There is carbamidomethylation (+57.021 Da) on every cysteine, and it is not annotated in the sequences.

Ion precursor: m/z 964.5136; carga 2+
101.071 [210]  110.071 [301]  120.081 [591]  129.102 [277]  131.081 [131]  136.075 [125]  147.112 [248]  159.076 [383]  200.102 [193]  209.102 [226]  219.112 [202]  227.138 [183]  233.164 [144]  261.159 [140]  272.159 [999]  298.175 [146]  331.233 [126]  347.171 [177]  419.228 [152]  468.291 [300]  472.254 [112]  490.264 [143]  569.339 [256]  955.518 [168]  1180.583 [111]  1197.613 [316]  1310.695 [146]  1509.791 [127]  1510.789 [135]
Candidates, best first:
#1 SALFAQINQGESITHALK, 0.99
Calculated monoisotopic mass: 1927.0163 Da | Matched intensity: 93% | Bonds covered: 11 of 17 | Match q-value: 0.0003 | Order not fixed by the main ion series: S1-A2, N8-Q9, G10-I13, A16-L17
Fragment ions: y1 = 147.11, y3 = 331.23, y4 = 468.29, y5 = 569.34, y9 = 955.52, y11 = 1197.61, y12 = 1310.70, y14 = 1509.79, b2 = 159.08, b3 = 272.16, b4 = 419.23, b5 = 490.26, y1-18 = 129.10, y11-17 = 1180.58, b5-18 = 472.25, a2 = 131.08, AQ internal = 200.10, HA internal = 209.10, FA internal = 219.11, LF-28 internal = 233.16, LF internal = 261.16, FAQ internal = 347.17, imm Q = 101.07, imm H = 110.07, imm F = 120.08, y14 13C = 1510.79

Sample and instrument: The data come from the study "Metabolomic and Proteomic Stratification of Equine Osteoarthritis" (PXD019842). Sampled organism(s): Equus caballus. Conditions of this sample: material: synovial fluid; extract: ProteoMiner depleted. Protein cleavage by trypsin. Acquisition was done on Q Exactive.